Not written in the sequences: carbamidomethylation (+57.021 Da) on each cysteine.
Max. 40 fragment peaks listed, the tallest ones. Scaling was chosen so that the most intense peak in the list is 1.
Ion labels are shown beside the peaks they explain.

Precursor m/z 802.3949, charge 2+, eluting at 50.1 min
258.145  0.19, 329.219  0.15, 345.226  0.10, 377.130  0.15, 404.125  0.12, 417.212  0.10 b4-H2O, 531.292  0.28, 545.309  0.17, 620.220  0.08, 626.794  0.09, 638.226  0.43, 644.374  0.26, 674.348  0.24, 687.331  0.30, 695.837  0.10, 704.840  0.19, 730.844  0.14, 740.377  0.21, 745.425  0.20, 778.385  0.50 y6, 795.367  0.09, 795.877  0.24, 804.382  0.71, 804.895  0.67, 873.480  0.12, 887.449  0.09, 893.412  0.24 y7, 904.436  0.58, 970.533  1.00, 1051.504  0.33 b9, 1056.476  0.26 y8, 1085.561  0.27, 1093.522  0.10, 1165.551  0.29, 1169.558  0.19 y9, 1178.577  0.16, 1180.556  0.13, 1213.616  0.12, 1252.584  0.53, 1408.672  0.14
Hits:
#1 YASILYDPQSQYR (confidence 0.90)
Modifications: none | Molecular formula: C73H106N18O23 | Theoretical neutral mass: 1602.7678 Da | Error: +4.6 ppm | Bond coverage: 5 of 12 | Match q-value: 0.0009 | Residues the ladder does not order: Y1-I4, P8-Q9, S10-R13

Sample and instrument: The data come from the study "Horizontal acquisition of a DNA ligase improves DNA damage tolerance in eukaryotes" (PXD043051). Source species: Adineta vaga. Experimental condition: material: whole animal soluble protein extract. Proteolysis: trypsin. MS used: timsTOF Pro.